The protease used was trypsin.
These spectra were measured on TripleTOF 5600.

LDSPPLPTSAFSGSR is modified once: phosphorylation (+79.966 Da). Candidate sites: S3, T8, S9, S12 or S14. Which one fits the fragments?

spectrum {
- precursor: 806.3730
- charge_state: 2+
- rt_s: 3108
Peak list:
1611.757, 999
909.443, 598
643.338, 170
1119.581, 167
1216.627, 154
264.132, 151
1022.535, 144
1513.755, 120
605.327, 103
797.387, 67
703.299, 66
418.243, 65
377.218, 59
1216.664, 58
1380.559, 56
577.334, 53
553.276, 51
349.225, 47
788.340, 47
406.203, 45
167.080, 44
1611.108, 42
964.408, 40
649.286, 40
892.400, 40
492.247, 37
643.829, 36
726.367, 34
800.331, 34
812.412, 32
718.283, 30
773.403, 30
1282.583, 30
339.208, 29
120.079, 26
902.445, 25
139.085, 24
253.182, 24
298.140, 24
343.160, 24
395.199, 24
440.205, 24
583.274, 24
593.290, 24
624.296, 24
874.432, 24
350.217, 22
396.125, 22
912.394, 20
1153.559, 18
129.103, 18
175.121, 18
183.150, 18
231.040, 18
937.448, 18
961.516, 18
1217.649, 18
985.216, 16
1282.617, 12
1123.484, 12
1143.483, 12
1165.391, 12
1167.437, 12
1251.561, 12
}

S3 carries the modification: LDS[Phospho]PPLPTSAFSGSR. For y9 at 909.443, y11 at 1119.581 and y12 at 1216.627, S3 gives a match and placement on T8 gives none. A modification at S3 accounts for y9 at 909.443, y11 at 1119.581 and y12 at 1216.627, whereas one at S9 does not. y9 at 909.443, y11 at 1119.581 and y12 at 1216.627 will fit S3 but will not fit S12.

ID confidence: secure, 99%
Assigned peaks: [(175.121, "y1"), (406.203, "y4"), (553.276, "y5"), (909.443, "y9"), (1022.535, "y10"), (1119.581, "y11"), (1216.627, "y12"), (703.299, "b6"), (892.400, "y9-NH3"), (643.338, "y13-H3PO4 2+"), (298.140, "b3-H3PO4"), (395.199, "b4-H3PO4"), (492.247, "b5-H3PO4"), (605.327, "b6-H3PO4"), (961.516, "b10-H3PO4"), (120.079, "imm. F")]